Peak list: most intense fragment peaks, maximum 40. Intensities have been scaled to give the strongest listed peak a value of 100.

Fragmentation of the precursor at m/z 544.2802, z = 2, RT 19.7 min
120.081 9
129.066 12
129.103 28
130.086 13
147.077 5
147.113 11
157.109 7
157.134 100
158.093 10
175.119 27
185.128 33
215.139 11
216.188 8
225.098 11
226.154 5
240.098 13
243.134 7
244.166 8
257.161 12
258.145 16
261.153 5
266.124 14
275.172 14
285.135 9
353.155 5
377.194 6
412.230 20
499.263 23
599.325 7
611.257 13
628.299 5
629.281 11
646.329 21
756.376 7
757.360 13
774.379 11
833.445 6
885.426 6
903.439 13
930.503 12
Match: ALEQFSHQK (prob. 99%)
PTMs: none
Monoisotopic mass: 1086.5458 Da
Precursor error: +0.0 ppm
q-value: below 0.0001
Organism: Proteus mirabilis
Residues whose order the peaks leave open: A1-L2, E3-Q4
Peak labels: 147.113 y1+; 275.172 y2+; 412.230 y3+; 499.263 y4+; 646.329 y5+; 903.439 y7+; 185.128 b2+; 129.103 y1-H2O+; 130.086 y1-NH3+; 257.161 y2-H2O+; 258.145 y2-NH3+; 756.376 y6-H2O+; 757.360 y6-NH3+; 885.426 y7-H2O+; 157.134 a2+; 215.139 internal LE-CO; 225.098 internal SH; 243.134 internal LE; 266.124 internal HQ; 353.155 internal SHQ; 120.081 immonium F

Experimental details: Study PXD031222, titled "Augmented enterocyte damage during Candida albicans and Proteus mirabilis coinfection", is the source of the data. Species in the dataset: Candida albicans and Proteus mirabilis HI4320. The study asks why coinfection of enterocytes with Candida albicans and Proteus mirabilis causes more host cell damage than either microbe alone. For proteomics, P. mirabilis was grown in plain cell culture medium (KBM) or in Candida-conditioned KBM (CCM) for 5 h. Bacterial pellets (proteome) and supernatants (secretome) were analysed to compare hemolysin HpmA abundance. Recorded for this sample: strain: HI4320; medium: KBM cell culture medium; treatment: none (unconditioned medium); time: 5 h. The proteins were cleaved with trypsin. Which instrument? Q Exactive HF.